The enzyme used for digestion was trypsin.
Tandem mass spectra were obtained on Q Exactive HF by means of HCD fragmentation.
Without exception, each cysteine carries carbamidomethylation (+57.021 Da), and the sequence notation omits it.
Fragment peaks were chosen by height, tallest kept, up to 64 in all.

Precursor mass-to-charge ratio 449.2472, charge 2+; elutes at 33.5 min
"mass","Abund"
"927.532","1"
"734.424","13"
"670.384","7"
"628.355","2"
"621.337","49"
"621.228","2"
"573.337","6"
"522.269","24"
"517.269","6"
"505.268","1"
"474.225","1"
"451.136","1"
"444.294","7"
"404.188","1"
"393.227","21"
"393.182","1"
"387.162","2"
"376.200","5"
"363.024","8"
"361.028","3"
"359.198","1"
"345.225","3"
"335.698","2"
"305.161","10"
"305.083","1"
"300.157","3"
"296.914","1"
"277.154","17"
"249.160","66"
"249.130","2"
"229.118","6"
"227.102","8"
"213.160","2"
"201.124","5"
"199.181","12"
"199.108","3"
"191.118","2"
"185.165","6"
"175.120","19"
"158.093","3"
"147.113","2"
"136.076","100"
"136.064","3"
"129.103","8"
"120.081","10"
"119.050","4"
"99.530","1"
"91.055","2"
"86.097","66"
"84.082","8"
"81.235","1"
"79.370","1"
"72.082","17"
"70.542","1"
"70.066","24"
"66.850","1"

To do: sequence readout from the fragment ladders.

Given a precursor m/z of 449.2472 and a charge of 2+, the neutral mass equals 896.480 Da.

Beginning at water plus a proton (19.018), read the y ions from the C-terminus:
y1 175.120: +156.102 = R
y3 393.227: +218.107 = maybe A + F; order not shown
y4 522.269: +129.042 = E
y5 621.337: +99.068 = V
y6 734.424: +113.087 = L/I
The gap from the last y ion to the whole peptide (MH+) is 163.06, which corresponds to Y

From a start of one proton (1.007), the b ions read from the N-terminal end:
b2 277.154: +276.147 = maybe L/I + Y; order not shown
b4 505.268: +228.114 = maybe D + L/I, or E + V; order not shown
Mass difference, last b ion to MH+ minus H2O: 374.21 = a gap that this step does not resolve

Result: YLVE{218.107}R, incomplete where a mass is shown. Each L may be isoleucine.

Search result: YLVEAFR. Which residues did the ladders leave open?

AF weighs 218.106, for the gap of 218.107.
Peptide mass: 896.476 Da (calculated).

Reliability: confident
Annotation:
175.120 → y1 +R
393.227 → y3 +AF
522.269 → y4 +E
621.337 → y5 +V
734.424 → y6 +L
277.154 → b2 +YL
505.268 → b4 +VE
158.093 → y1-NH3
305.161 → y2-NH3
376.200 → y3-NH3
359.198 → y6-NH3++
249.160 → a2
185.165 → int(LV-CO)
201.124 → int(VE-CO)
213.160 → int(LV)
229.118 → int(VE)
300.157 → int(VEA)
72.082 → imm V
86.097 → imm L/I
120.081 → imm F
136.076 → imm Y